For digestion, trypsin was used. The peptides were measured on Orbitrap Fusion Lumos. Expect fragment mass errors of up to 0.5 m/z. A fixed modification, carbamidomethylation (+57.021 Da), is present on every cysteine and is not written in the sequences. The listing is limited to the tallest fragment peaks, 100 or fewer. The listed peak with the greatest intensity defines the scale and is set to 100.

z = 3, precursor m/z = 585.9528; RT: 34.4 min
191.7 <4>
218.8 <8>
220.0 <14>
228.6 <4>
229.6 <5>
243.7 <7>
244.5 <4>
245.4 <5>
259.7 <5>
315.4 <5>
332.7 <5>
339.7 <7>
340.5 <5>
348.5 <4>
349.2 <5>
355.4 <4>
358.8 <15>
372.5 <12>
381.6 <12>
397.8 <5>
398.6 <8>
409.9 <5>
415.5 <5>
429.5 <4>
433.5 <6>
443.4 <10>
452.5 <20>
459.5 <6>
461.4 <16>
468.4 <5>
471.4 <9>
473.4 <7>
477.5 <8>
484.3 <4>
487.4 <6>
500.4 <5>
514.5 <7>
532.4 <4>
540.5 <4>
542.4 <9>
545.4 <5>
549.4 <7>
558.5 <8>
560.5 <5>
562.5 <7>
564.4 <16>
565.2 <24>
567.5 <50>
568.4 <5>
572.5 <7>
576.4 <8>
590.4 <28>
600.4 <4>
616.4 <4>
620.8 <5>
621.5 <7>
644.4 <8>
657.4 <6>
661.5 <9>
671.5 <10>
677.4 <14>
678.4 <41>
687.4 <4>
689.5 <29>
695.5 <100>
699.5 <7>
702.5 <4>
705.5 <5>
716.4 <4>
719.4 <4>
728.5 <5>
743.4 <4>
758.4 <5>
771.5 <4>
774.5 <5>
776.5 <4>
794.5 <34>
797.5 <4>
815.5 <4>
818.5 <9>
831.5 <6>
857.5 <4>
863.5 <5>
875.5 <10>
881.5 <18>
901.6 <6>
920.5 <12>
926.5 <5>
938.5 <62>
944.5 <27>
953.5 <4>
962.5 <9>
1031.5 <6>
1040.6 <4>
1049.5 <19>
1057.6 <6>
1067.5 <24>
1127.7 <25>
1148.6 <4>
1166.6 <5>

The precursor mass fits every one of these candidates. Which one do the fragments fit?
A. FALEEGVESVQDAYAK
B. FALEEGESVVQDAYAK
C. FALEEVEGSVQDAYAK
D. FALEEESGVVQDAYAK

C; FALEEVEGSVQDAYAK. Matching b and y ions: 15 for A, 15 for B, 19 for C and 15 for D.

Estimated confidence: near certain, 99%
Matched peaks: 695.5 y_6 | 938.5 y_9 | 567.5 y_5 | 678.4 y_6-NH3 | 794.5 y_7 | 689.5 b_6 | 590.4 b_5 | 944.5 b_9-H2O | 1067.5 y_10 | 452.5 y_4 | 1049.5 y_10-H2O | 881.5 y_8 | 461.4 b_4 | 677.4 y_6-H2O | 920.5 y_9-H2O | 875.5 b_8 | 671.5 b_6-H2O | 818.5 b_7 | 661.5 a_6 | 962.5 b_9 | 549.4 y_5-H2O | 568.4 y_5 13C | 1166.6 y_11 | 776.5 y_7-H2O | 857.5 b_8-H2O